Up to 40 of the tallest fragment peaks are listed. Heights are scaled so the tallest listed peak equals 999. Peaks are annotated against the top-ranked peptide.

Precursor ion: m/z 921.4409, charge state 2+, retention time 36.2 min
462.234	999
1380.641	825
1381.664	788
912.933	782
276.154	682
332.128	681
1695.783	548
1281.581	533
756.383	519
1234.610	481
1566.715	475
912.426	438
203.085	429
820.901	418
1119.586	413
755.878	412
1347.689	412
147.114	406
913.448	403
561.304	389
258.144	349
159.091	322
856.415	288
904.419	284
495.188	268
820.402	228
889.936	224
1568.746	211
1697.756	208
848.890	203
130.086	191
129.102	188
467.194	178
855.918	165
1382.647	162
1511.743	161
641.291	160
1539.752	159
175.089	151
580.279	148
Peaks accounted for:
| m/z | ion |
|---|---|
| 129.10 | y1-H2O |
| 130.09 | y1-NH3 |
| 147.11 | y1 |
| 159.09 | imm W |
| 175.09 | a2 |
| 203.09 | b2 |
| 258.14 | y2-H2O |
| 276.15 | y2 |
| 332.13 | b3 |
| 462.23 | y3 |
| 467.19 | a4 |
| 495.19 | b4 |
| 561.30 | y4 |
| 641.29 | b11 2+ |
| 755.88 | y12 2+ |
| 756.38 | y12 2+ M+1 |
| 820.40 | y13 2+ |
| 820.90 | y13 2+ M+1 |
| 855.92 | y14 2+ |
| 856.42 | y14 2+ M+1 |
| 912.43 | parent-H2O 2+ |
| 912.93 | parent-NH3 2+ |
| 1119.59 | y9 |
| 1234.61 | y10 |
| 1281.58 | b11 |
| 1347.69 | y11 |
| 1380.64 | b12 |
| 1566.72 | b13 |
| 1695.78 | b14 |
Best candidate: MAEYLDSSRVEVWEK (confidence 0.99)
PTMs: none | Chemical formula: C81H124N20O27S | Mass error: +0.4 ppm | Intensity explained: 81% | Backbone bonds with an ion: 10 of 14 | Neutral mass: 1840.867 Da

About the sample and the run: The sample: run type: standard. Fragmentation = HCD. These are synthetic peptides, not a digest.